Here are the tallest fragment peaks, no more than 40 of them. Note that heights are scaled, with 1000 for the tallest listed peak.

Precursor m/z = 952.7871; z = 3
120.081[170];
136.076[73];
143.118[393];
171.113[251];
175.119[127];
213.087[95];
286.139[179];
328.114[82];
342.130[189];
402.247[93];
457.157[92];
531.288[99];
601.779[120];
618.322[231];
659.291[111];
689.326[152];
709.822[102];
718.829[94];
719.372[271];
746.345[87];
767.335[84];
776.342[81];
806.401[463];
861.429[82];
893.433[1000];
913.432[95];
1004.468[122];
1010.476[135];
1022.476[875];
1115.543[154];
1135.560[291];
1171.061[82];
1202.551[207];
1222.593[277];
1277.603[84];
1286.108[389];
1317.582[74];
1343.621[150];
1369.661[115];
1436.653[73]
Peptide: AVDPDEPIHGPPFDFSLESSTSEVQR
Assignment confidence: 0.99
Elemental formula: C125H186N32O45
Theoretical neutral mass: 2855.3250 Da
Backbone bonds with an ion: 16 of 25
Observed mass: 2855.339 Da
Stretches of unproven order: A1-V2, P4-E6, P7-I8, H9-G10, P11-D14, V24-Q25
Peak assignments: 893.433 y8 | 1022.476 y9 | 806.401 y7 | 143.118 a2 | 1286.108 y23++ | 1135.560 y10 | 1222.593 y11 | 719.372 y6 | 171.113 b2 | 618.322 y5 | 342.130 int PDE | 286.139 b3 | 120.081 F immonium | 1115.543 y20++ | 689.326 int PDEPIH | 1343.621 y24++ | 1010.476 y18++ | 175.119 y1 | 1004.468 y9-H2O | 1369.661 y12 | 531.288 y4 | 913.432 y16++ | 213.087 int DP | 402.247 y3 | 457.157 int DPDE | 1171.061 y21-H2O++ | 328.114 int DPD

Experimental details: Species of origin: Homo sapiens. Conditions of this sample: material: stimulated saliva; extract: LysC and trypsin digest; method: nano-LC C18 reversed phase, Q Exactive HF, top12 DDA HCD. Ions fragmented via HCD.